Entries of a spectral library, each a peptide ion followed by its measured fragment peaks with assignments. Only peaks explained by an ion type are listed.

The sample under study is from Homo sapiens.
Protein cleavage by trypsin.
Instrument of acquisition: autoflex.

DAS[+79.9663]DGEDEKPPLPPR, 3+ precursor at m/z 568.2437
338.711: 0.752 [y6²⁺]
369.219: 0.325 [y3]
428.140: 0.168 [b5-H3PO4]
458.267: 0.175 [y8-H2O²⁺]
513.710: 0.160 [b10-H3PO4²⁺]
524.788: 0.401 [y9²⁺]
535.596: 0.711 [precursor-H3PO4³⁺]
579.359: 0.669 [y5]
611.218: 0.243 [b11²⁺]
617.823: 0.625 [y11²⁺]
676.410: 1.000 [y6]
709.842: 0.969 [y13-H3PO4²⁺]
758.834: 0.416 [y13²⁺]
759.333: 0.714 [y13²⁺ isotope]
801.250: 0.702 [b8-H3PO4]
929.334: 0.142 [b9-H3PO4]
P(correct): 99%

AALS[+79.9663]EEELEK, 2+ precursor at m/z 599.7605
256.163: 0.070 [b3]
258.147: 0.091 [y2-H2O]
389.238: 0.120 [y3]
472.184: 0.045 [y7²⁺]
479.738: 0.531 [y8-H3PO4²⁺]
500.267: 0.110 [y4-H2O]
515.255: 0.469 [y9-H3PO4²⁺]
518.280: 0.089 [y4]
528.726: 0.335 [y8²⁺]
550.776: 0.275 [precursor-H3PO4²⁺]
555.126: 0.059 [internal-S[+79.9663]EEE]
564.244: 0.062 [y9²⁺]
629.314: 0.081 [y5-H2O]
647.319: 0.248 [y5]
712.309: 0.229 [b7-H3PO4]
758.353: 0.097 [y6-H2O]
759.334: 0.046 [y6-NH3]
776.360: 0.253 [y6]
845.386: 1.000 [y7-H3PO4]
943.362: 0.328 [y7]
958.470: 0.823 [y8-H3PO4]
1029.496: 0.157 [y9-H3PO4]
1056.439: 0.049 [y8]
1057.437: 0.049 [y8 isotope]
P(correct): 99%